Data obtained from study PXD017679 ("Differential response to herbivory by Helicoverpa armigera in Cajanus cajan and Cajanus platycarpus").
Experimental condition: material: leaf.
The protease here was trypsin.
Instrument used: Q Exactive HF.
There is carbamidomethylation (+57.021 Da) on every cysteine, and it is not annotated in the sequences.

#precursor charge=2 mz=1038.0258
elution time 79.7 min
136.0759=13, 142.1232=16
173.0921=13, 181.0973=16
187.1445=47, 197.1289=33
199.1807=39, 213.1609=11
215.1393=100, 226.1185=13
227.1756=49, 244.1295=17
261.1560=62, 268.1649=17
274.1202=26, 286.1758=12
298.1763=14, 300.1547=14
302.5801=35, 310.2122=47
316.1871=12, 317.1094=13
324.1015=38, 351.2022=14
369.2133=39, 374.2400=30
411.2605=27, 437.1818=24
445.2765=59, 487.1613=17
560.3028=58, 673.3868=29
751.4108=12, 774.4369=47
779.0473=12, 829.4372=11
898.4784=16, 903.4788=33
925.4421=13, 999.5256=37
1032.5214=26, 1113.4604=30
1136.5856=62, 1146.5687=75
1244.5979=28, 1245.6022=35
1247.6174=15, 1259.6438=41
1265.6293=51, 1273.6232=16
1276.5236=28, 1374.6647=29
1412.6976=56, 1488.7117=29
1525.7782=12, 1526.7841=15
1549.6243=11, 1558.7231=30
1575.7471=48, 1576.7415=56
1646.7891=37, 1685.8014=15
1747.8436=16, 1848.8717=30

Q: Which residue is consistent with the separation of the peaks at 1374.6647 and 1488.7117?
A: That is a gap of 114.0470, so it matches asparagine (N) (residue mass 114.0429).

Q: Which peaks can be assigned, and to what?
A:
ion	m/z
y2	261.1560
y3	374.2400
y4	445.2765
y5	560.3028
y6	673.3868
y7	774.4369
y8	903.4788
y9	1032.5214
y10	1146.5687
y11	1259.6438
y12	1374.6647
y13	1488.7117
y14	1575.7471
y15	1646.7891
y16	1747.8436
b2	215.1393
y2-NH3	244.1295
y14-NH3	1558.7231
b2-H2O	197.1289
b3-H2O	310.2122
b4-H2O	411.2605
a2	187.1445
int(TA)	173.0921
int(ITA-H2O)	268.1649
int(ITA)	286.1758
int(TIT-H2O)	298.1763
int(LDA)	300.1547
int(TIT)	316.1871
int(SND)	317.1094
y14 iso1	1576.7415

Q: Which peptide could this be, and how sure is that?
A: LTITASNDLNEETLDALNK
Probability: 0.99

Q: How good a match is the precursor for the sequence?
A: With a calculated m/z of 1038.0288, the error comes to -2.9 ppm.

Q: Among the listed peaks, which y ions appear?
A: y2, y3, y4, y5, y6, y7, y8, y9, y10, y11, y12, y13, y14, y15 and y16.

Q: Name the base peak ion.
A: The signal at m/z 215.1393 is annotated b2: the first 2 residues (LT), charge 1+.